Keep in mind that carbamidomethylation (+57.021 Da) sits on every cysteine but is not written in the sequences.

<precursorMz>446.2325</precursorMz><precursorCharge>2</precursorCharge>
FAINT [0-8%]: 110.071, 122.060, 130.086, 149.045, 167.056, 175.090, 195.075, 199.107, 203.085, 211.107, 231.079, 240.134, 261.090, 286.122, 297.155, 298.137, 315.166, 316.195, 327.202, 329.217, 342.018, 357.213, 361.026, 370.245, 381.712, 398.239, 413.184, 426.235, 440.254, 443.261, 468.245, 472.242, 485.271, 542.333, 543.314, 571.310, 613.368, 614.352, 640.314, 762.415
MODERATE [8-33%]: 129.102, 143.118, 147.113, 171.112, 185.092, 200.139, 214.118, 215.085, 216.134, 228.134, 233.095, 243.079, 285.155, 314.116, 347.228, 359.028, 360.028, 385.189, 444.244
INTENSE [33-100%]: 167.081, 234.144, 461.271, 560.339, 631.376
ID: EMAVNLSK [very high]
PTMs: none; Chemical formula: C37H66N10O13S; Precursor mass error: -3.0 ppm; Matched intensity: 71%; Protein match: Translation initiation factor eIF2B subunit beta (EIF2B2, P49770); Location: 202-209; Organism: Homo sapiens; Neutral mass: 890.450 Da; Order taken from the database: none
Peak assignments:
y6: 631.376
y4: 461.271
y2: 234.144
y5: 560.339
int. AVN: 285.155
y3: 347.228
a2: 233.095
int. AV-CO: 143.118
y4-NH3: 444.244
b3-H2O: 314.116
b2-H2O: 243.079
int. NL: 228.134
y1: 147.113
y1-H2O: 129.102
int. AV: 171.112
int. VN: 214.118
int. NL-CO: 200.139
y2-H2O: 216.134
int. AVNL: 398.239
y1-NH3: 130.086
b2: 261.090
y6-NH3: 614.352
y7: 762.415
b4-H2O: 413.184
int. NLS: 315.166
y5-NH3: 543.314
int. VNL: 327.202
y4-H2O: 443.261
b6-H2O: 640.314
y6-H2O: 613.368
int. MA: 203.085
y6 2+: 316.195
y3-H2O: 329.217
y5-H2O: 542.333
int. MA-CO: 175.090
int. NLS-H2O: 297.155
y7 2+: 381.712

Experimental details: Species: Homo sapiens. Acquired with HCD fragmentation.